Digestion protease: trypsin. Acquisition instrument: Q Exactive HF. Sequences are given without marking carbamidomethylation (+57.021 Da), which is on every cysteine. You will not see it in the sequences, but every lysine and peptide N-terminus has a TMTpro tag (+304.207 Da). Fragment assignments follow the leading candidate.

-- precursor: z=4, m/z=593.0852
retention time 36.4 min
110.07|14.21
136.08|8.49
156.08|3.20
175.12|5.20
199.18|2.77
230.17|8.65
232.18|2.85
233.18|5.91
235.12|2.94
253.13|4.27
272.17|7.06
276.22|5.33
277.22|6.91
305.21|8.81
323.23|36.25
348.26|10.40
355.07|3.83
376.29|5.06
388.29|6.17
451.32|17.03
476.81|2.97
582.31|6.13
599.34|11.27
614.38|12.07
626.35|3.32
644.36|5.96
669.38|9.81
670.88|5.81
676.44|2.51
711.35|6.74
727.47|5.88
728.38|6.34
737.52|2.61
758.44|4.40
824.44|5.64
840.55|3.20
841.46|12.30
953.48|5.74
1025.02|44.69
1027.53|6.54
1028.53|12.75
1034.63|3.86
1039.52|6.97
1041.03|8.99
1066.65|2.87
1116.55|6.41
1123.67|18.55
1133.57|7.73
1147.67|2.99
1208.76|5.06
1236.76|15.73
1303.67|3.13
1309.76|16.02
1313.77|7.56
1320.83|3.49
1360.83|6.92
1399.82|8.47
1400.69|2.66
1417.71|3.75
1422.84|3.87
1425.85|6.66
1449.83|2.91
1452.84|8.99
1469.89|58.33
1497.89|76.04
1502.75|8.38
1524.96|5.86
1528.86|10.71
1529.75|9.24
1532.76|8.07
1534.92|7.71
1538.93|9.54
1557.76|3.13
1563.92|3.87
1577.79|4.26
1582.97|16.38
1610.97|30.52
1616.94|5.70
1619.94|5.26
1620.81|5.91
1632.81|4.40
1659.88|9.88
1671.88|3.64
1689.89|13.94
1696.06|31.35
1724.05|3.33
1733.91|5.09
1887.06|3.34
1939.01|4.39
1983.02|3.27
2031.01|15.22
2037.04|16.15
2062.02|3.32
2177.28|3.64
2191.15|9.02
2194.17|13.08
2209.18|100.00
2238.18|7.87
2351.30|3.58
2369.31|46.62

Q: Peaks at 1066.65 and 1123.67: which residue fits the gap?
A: Here the gap is 57.02, a match for glycine (G) with its residue mass of 57.02.

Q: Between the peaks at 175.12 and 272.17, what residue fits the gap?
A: That is a gap of 97.05, so it matches proline (P) (residue mass 97.05).

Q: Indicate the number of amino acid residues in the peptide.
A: Peptide length = 15 residues.

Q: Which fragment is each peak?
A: 175.12 is y1 +R, 272.17 is y2 +P, 599.34 is y5 +NGR, 728.38 is y6 +E, 841.46 is y7 +I, 1133.57 is y9 +YE, 1303.67 is y11 +GL, 1417.71 is y12 +N, 1632.81 is y14 +SQ, 737.52 is b1 +K, 476.81 is b3²⁺ +SQ, 1066.65 is b4 +N, 1123.67 is b5 +G, 1236.76 is b6 +L, 1399.82 is b7 +Y, 1528.86 is b8 +E, 582.31 is y5-NH3, 711.35 is y6-NH3, 824.44 is y7-NH3, 953.48 is y8-NH3, 1116.55 is y9-NH3, 1400.69 is y12-NH3, 1208.76 is a6, 2369.31 is precursor, 136.08 is imm Y, 305.21 is intact tag

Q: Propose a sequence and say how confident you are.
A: KSQNGLYEIENGRPR, probability 0.99

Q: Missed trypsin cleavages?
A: 1 altogether: after K1.

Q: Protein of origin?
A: ADP-ribose pyrophosphatase, mitochondrial (Nudt9, Q5XIG0), residues 134 to 148.

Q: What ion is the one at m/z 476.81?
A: m/z 476.81 is identified as b3²⁺, representing the first 3 residues (KSQ), charge 2+.

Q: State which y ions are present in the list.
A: y1, y2, y5, y6, y7, y9, y11, y12 and y14.